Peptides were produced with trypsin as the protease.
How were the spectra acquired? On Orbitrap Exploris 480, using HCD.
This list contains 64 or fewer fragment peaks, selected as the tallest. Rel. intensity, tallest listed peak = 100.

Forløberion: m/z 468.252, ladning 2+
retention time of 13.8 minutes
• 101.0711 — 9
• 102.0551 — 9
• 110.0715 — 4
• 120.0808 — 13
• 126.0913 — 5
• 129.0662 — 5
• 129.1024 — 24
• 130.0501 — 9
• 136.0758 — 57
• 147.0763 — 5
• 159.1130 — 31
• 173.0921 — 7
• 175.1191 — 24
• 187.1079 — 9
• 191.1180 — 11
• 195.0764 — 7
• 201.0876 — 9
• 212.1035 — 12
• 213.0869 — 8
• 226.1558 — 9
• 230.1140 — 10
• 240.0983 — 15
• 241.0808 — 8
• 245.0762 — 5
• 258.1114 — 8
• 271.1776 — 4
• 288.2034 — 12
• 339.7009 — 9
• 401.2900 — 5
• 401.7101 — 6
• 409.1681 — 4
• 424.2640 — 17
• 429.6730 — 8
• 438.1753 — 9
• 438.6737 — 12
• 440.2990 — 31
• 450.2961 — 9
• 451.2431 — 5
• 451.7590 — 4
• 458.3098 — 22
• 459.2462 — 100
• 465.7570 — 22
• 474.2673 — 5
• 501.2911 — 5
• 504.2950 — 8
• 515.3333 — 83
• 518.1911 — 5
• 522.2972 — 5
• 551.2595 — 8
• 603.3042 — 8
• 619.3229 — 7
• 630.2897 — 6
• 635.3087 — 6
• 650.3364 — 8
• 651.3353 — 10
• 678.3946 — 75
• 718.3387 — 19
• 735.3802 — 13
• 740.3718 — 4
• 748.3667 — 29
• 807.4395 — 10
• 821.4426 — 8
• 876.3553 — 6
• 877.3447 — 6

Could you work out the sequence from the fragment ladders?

Taking the precursor at m/z 468.252 with its charge of 2+, we get a neutral mass of 934.489 Da.

Beginning at water plus a proton (19.018), read the y ions from the C-terminus:
y1 175.1191: +156.1013 = R
y2 288.2034: +113.0843 = L/I
y3 401.2900: +113.0866 = L/I
y4 458.3098: +57.0198 = G
y5 515.3333: +57.0235 = G
y6 678.3946: +163.0613 = Y
y7 807.4395: +129.0449 = E
Step from the final y ion to the whole peptide (MH+): 128.06 = Q

QEYGGIIR, calculated mass 934.487 Da, is the peptide that was matched. The masses do not tell L from I, so that choice is not read from the ladders.

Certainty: 0.99
Assignments:
| m/z | ion |
|---|---|
| 101.0711 | a1 |
| 102.0551 | E immonium |
| 136.0758 | Y immonium |
| 175.1191 | y1 |
| 230.1140 | a2 |
| 240.0983 | b2-H2O |
| 241.0808 | b2-NH3 |
| 258.1114 | b2 |
| 271.1776 | y2-NH3 |
| 288.2034 | y2 |
| 339.7009 | y6++ |
| 401.2900 | y3 |
| 440.2990 | y4-H2O |
| 458.3098 | y4 |
| 459.2462 | parent-H2O++ |
| 515.3333 | y5 |
| 518.1911 | b5-NH3 |
| 630.2897 | b6-H2O |
| 678.3946 | y6 |
| 807.4395 | y7 |